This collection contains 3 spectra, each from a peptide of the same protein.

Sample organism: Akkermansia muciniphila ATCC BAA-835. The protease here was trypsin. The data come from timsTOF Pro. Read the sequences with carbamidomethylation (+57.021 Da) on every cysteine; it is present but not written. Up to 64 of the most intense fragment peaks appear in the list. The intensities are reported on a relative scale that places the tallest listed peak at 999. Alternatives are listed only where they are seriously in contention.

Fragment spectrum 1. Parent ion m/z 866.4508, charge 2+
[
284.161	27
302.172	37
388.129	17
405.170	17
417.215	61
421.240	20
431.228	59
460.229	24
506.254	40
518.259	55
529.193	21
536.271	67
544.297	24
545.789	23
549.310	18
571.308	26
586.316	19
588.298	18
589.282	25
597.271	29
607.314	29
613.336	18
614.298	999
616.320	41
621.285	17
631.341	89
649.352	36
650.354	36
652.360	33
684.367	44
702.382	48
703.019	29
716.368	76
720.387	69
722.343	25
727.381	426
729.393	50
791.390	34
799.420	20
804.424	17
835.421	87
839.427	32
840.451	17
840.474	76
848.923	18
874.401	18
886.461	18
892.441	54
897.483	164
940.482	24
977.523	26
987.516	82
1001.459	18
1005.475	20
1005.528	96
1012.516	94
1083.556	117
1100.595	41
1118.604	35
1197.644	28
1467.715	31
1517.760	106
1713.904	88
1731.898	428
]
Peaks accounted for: 460.229 y4 | 614.298 y6 | 727.381 y7 | 840.474 y8 | 897.483 y9 | 1012.516 y10 | 1083.556 y11 | 1517.760 y15 | 302.172 b3 | 536.271 b5 | 649.352 b6 | 720.387 b7 | 835.421 b8 | 892.441 b9 | 1005.528 b10 | 1118.604 b11 | 597.271 y6-NH3 | 284.161 b3-H2O | 431.228 b4-H2O | 518.259 b5-H2O | 631.341 b6-H2O | 702.382 b7-H2O | 987.516 b10-H2O | 1100.595 b11-H2O | 1197.644 b12-H2O | 977.523 a10 | 1731.898 prec
Candidates:
- TLSFSIADGILPGNNGR (secure, 99%)

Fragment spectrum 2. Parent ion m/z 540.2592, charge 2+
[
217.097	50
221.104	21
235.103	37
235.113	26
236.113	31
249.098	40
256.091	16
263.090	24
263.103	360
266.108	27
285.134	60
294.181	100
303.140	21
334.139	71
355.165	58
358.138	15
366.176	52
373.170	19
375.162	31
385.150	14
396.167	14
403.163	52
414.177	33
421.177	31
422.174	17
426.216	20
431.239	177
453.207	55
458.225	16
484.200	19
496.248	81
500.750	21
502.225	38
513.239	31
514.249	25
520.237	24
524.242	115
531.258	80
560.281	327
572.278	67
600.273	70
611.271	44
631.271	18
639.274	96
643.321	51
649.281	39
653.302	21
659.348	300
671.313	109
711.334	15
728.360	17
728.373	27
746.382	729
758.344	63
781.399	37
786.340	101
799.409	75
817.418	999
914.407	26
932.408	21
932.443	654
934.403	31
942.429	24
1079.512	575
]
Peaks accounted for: 294.181 y2 | 431.239 y3 | 560.281 y4 | 659.348 y5 | 746.382 y6 | 817.418 y7 | 932.443 y8 | 263.103 b2 | 334.139 b3 | 520.237 b5 | 649.281 b6 | 786.340 b7 | 728.373 y6-H2O | 799.409 y7-H2O | 403.163 b4-H2O | 502.225 b5-H2O | 631.271 b6-H2O | 758.344 a7 | 531.258 prec-H2O++ | 1079.512 prec | 285.134 internal HF | 366.176 internal VEH | 373.170 internal DASV | 396.167 internal EHF-H2O | 414.177 internal EHF | 453.207 internal SVEH
Candidates:
- FDASVEHFK (secure, 99%)

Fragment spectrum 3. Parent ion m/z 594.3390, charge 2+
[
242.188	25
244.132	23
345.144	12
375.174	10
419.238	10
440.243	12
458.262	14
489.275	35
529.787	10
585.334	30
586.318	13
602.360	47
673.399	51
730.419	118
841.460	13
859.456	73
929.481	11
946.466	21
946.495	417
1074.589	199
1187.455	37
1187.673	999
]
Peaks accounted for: 489.275 y5 | 602.360 y6 | 673.399 y7 | 730.419 y8 | 859.456 y9 | 946.495 y10 | 1074.589 y11 | 242.188 b2 | 458.262 b4 | 586.318 b6 | 585.334 prec-H2O++ | 1187.673 prec
Candidates:
- IKSEGAIASGVR (secure, 99%)

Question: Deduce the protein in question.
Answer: Alanine--tRNA ligase (alaS, B2UKT4).

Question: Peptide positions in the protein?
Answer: TLSFSIADGILPGNNGR (322-338), IKSEGAIASGVR (711-722), FDASVEHFK (798-806).

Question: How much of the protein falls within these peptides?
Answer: Together they cover 38 out of 942 residues (4%).